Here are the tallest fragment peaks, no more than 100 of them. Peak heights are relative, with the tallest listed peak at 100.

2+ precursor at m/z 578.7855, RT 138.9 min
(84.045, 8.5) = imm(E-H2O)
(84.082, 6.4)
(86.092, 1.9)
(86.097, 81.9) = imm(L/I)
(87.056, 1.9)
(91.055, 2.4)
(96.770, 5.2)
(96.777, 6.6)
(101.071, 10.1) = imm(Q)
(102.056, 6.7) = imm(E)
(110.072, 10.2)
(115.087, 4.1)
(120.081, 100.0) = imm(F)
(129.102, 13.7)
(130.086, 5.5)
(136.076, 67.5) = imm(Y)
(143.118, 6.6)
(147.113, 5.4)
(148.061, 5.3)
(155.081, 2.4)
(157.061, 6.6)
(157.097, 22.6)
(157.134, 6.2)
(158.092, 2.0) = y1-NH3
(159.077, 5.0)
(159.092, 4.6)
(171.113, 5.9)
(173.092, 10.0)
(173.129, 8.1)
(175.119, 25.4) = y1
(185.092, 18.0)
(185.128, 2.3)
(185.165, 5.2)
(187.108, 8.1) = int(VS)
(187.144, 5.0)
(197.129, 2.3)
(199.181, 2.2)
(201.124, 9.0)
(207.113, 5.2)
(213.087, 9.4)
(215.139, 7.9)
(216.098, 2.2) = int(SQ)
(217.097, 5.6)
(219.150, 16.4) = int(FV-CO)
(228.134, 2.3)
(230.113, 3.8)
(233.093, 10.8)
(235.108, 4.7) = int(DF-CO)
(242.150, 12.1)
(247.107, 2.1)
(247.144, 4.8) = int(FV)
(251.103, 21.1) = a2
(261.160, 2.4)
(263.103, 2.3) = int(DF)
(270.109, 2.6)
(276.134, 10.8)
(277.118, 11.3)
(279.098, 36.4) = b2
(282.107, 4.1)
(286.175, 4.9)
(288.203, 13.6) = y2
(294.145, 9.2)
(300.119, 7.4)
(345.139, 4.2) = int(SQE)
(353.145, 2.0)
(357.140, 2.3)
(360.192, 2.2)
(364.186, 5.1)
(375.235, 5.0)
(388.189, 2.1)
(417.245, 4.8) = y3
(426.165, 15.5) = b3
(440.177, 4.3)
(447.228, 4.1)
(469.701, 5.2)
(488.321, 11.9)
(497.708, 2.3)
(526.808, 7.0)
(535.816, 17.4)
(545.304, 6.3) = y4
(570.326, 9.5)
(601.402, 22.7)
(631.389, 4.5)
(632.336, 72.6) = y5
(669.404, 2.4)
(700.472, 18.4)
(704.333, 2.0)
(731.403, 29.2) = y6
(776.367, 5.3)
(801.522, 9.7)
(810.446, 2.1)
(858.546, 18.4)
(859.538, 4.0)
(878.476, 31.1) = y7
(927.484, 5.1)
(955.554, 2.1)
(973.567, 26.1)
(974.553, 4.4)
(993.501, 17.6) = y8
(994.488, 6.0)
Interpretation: YDFVSQELR (50%); else YDFVSQEIR (50%)
Neutral mass: 1155.556 Da

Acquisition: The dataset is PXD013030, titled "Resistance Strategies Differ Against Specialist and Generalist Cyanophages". The sample: organism: Synechococcus; treatment: cyanophage infection. enzyme=trypsin. MS/MS on Q Exactive, fragmentation by HCD.